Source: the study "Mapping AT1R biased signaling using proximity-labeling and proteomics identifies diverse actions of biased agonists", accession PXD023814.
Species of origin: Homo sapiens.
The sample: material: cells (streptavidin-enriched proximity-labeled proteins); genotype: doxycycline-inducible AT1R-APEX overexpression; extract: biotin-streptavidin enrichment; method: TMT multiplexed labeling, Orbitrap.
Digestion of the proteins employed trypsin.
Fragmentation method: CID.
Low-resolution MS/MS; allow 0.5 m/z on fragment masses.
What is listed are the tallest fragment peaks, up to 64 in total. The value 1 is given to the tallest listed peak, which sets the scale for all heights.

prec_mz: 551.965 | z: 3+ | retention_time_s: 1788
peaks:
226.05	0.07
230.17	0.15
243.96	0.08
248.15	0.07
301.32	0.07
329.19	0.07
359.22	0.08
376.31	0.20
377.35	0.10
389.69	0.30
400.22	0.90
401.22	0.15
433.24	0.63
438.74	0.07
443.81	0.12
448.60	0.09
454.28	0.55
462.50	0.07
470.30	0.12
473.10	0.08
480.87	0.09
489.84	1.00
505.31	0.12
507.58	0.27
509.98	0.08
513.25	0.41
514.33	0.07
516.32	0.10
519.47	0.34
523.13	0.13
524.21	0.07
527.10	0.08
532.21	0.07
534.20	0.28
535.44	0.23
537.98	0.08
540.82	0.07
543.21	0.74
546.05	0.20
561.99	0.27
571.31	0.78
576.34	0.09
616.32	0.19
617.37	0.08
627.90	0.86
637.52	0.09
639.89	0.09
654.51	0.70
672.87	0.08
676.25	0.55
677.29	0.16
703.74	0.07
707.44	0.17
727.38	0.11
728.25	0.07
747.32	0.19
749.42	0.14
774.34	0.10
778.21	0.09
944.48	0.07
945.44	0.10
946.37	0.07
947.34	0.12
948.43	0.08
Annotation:
- y3 +PQR, 400.22
- y4 +I, 513.25
- y6 +AY, 747.32
- y7++ +E, 438.74
- y8 +A, 947.34
- b1 +[TMT6plex]-E, 359.22
- b5, 707.44
- b6++ +A, 389.69
- b7++ +E, 454.28
- b8++ +A, 489.84
- b9++ +Y, 571.31
- b10++ +I, 627.90
- b8-H2O++, 480.87
- y5 or b11++, 676.25
- prec-H2O+++, 546.05
- y3 isotope, 401.22
- y4 isotope, 514.33
- y8 isotope, 948.43
Top hit: [TMT6plex]-EPPPGAEAYIPQR [confident, 99%]
Formula: C72[13C]4H117N18[15N]O22 | Calculated monoisotopic mass: 1652.8725 Da | Intensity explained: 48% | Cleavages seen: 7 of 12 | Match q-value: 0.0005 | Species: Homo sapiens | Precursor neutral mass: 1652.873 Da | Order taken from the database: P2-G5, P11-R13